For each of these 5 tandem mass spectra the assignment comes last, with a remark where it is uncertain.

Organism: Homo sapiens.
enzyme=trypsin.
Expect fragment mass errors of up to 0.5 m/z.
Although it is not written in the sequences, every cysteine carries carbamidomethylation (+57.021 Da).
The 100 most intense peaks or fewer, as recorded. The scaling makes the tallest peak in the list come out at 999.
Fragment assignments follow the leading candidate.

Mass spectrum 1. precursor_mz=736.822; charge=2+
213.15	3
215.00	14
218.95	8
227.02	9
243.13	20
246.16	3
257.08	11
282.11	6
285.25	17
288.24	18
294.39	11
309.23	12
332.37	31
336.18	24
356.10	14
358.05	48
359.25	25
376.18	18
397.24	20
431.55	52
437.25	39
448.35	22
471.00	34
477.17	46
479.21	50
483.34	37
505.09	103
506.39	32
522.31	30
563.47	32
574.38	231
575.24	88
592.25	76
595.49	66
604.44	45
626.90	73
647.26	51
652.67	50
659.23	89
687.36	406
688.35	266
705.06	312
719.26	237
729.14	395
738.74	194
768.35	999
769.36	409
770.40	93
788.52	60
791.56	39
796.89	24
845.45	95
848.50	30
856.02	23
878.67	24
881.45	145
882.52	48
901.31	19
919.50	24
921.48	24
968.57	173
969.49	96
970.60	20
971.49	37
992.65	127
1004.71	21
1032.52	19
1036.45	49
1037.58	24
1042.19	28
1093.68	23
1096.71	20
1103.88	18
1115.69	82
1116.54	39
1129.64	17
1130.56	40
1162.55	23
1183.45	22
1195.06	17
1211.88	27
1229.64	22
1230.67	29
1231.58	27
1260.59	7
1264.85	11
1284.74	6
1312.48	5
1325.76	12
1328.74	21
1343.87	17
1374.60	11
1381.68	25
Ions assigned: 437.25 = y3+ +M[Oxidation]DR; 768.35 = y6+ +PAY; 881.45 = y7+ +L; 968.57 = y8+ +S; 1115.69 = y9+ +F; 1230.67 = y10+ +D; 358.05 = b3+ +[Delta:H(2)C(2)]-SED; 505.09 = b4+ +F; 592.25 = b5+ +S; 705.06 = b6+ +L; 1036.45 = b9+ +PAY; 1183.45 = b10+ +M[Oxidation]; 574.38 = b5-H2O+; 687.36 = b6-H2O+; 477.17 = a4+; 845.45 = a8+; 575.24 = b5-H2O+ isotope; 769.36 = y6+ isotope; 882.52 = y7+ isotope; 969.49 = y8+ isotope; 1037.58 = b9+ isotope; 1116.54 = y9+ isotope; 1231.58 = y10+ isotope
Top candidate: [Delta:H(2)C(2)]-SEDFSLPAYM[Oxidation]DR 85%; or other 15%

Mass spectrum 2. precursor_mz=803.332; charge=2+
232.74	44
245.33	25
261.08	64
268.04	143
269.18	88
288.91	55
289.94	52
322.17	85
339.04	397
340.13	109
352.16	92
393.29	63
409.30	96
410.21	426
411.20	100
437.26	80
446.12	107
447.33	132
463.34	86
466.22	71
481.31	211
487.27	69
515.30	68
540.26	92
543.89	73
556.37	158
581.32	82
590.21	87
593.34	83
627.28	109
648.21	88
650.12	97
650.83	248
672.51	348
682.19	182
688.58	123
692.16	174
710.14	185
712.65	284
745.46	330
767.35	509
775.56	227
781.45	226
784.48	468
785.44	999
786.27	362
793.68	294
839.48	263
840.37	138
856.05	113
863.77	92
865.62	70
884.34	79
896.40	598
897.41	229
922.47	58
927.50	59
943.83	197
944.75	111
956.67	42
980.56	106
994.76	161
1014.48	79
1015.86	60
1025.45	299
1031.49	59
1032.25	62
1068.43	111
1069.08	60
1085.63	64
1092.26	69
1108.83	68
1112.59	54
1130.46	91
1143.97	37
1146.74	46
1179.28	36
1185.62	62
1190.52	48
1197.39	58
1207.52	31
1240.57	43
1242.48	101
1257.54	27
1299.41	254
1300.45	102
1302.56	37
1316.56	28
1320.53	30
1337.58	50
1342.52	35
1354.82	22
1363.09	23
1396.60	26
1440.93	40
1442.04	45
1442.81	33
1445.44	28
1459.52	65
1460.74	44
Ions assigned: 409.30 = y3+ +YVK; 556.37 = y4+ +M[Oxidation]; 627.28 = y5+ +A; 839.48 = y7+ +PD; 896.40 = y8+ +G; 1025.45 = y9+ +E; 1185.62 = y10+ +C; 593.34 = y10++; 1242.48 = y11+ +G; 1299.41 = y12+ +G; 581.32 = b5+; 710.14 = b6+ +E; 767.35 = b7+ +G; 1197.39 = b11+; 1459.52 = b13+ +YV; 692.16 = b6-H2O+; 1032.25 = b10-H2O+; 1179.28 = b11-H2O+; 1342.52 = b12-H2O+; 393.29 = a4+; 682.19 = a6+; 840.37 = y7+ isotope; 897.41 = y8+ isotope; 1300.45 = y12+ isotope
Top candidate: [Acetyl]-TYGGCEGPDAM[Oxidation]YVK 85%; or other 15%

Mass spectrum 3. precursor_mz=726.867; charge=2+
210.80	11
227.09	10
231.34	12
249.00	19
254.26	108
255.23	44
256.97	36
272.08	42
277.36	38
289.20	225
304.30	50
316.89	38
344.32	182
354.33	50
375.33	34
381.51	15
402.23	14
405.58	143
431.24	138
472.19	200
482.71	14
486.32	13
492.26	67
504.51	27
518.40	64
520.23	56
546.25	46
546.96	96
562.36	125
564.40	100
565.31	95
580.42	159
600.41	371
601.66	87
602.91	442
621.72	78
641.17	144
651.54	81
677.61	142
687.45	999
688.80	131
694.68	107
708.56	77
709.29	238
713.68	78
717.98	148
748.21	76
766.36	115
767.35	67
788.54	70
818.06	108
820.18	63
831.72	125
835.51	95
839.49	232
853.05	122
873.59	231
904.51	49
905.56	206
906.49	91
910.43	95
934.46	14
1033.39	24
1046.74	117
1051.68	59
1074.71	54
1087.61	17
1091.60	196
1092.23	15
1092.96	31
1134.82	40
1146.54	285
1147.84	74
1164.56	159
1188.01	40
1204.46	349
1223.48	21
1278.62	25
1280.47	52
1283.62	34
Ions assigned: 289.20 = y2+ +NR; 402.23 = y3+ +I; 600.41 = y5+ +PT; 687.45 = y6+ +S; 873.59 = y7+ +W; 1091.60 = y8+ +W[Dioxidation]; 546.25 = y8++; 1204.46 = y9+ +L; 602.91 = y9++; 580.42 = b4+; 766.36 = b5+ +W; 1051.68 = b8+ +SPT; 1164.56 = b9+ +I; 1278.62 = b10+ +N; 272.08 = y2-NH3+; 1074.71 = y8-NH3+; 562.36 = b4-H2O+; 835.51 = b6-H2O+; 1033.39 = b8-H2O+; 1146.54 = b9-H2O+; 344.32 = b3-H2O+ or y6++; 717.98 = precursor-H2O++; 767.35 = b5+ isotope
Top candidate: FTLW[Dioxidation]WSPTINR 85%; or other 15%

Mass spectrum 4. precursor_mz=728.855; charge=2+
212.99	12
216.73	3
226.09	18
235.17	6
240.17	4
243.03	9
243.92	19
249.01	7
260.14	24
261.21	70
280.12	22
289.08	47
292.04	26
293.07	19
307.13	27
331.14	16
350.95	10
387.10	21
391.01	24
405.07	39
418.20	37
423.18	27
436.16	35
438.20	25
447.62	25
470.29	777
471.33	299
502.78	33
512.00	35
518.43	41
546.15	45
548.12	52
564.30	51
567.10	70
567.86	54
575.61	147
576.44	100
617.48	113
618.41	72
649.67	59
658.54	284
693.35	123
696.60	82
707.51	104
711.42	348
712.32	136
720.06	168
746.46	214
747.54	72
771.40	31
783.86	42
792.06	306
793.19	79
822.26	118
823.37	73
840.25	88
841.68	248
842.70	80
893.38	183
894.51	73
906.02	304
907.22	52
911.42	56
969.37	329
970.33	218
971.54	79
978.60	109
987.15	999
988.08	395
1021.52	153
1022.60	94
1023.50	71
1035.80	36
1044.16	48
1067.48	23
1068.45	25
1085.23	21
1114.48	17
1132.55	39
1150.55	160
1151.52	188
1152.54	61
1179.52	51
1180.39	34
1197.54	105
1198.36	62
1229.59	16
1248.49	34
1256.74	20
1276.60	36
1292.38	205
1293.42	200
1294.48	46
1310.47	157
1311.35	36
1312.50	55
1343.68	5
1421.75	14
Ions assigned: 260.14 = y2+ +LK; 470.29 = y4+ +PL; 617.48 = y5+ +F; 746.46 = y6+ +E; 893.38 = y7+ +M[Oxidation]; 1021.52 = y8+ +Q; 1150.55 = y9+ +E; 307.13 = b2+ +[Acetyl]-TY; 436.16 = b3+ +E; 564.30 = b4+ +Q; 711.42 = b5+ +M[Oxidation]; 840.25 = b6+ +E; 987.15 = b7+ +F; 1197.54 = b9+ +PL; 1310.47 = b10+ +L; 1132.55 = y9-H2O+; 289.08 = b2-H2O+; 418.20 = b3-H2O+; 546.15 = b4-H2O+; 693.35 = b5-H2O+; 822.26 = b6-H2O+; 969.37 = b7-H2O+; 1067.48 = b8-NH3+; 1179.52 = b9-H2O+; 1292.38 = b10-H2O+; 720.06 = precursor-H2O++; 471.33 = y4+ isotope; 712.32 = b5+ isotope; 747.54 = y6+ isotope; 894.51 = y7+ isotope; 988.08 = b7+ isotope; 1022.60 = y8+ isotope; 1198.36 = b9+ isotope; 1293.42 = b10-H2O+ isotope; 1311.35 = b10+ isotope
Top candidate: [Acetyl]-TYEQM[Oxidation]EFPLLK 80%; or other 20%

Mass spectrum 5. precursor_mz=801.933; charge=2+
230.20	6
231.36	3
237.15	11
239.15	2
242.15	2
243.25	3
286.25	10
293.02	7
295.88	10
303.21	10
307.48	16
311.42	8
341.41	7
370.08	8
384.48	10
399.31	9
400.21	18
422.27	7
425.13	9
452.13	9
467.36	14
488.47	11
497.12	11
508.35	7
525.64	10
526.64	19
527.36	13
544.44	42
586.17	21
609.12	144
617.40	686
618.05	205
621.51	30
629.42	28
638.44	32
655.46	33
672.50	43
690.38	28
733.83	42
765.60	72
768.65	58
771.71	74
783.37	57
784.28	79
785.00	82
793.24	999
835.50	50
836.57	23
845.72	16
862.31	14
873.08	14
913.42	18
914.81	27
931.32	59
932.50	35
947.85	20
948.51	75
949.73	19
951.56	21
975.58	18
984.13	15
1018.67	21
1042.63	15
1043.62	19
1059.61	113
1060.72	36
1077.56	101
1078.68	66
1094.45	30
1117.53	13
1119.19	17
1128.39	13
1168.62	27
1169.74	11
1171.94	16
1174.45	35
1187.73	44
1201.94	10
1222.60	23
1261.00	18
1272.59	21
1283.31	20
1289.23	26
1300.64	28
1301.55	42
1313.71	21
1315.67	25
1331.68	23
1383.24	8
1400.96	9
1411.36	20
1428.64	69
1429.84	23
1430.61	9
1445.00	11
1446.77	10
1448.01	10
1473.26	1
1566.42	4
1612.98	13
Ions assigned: 544.44 = y4+; 672.50 = y5+ +Q; 835.50 = y6+ +Y; 948.51 = y7+ +L; 1077.56 = y8+ +E; 617.40 = y9++ +R; 768.65 = b6+; 1059.61 = b8+ +YQ; 1187.73 = b9+ +Q; 1300.64 = b10+ +L; 1428.64 = b11+ +Q; 1331.68 = y10-NH3+; 638.44 = b5-NH3+; 793.24 = precursor-H2O++; 836.57 = y6+ isotope; 1078.68 = y8+ isotope; 1429.84 = b11+ isotope
Top candidate: [Acetyl]-VIDRELYQQLQR 85%; or other 15%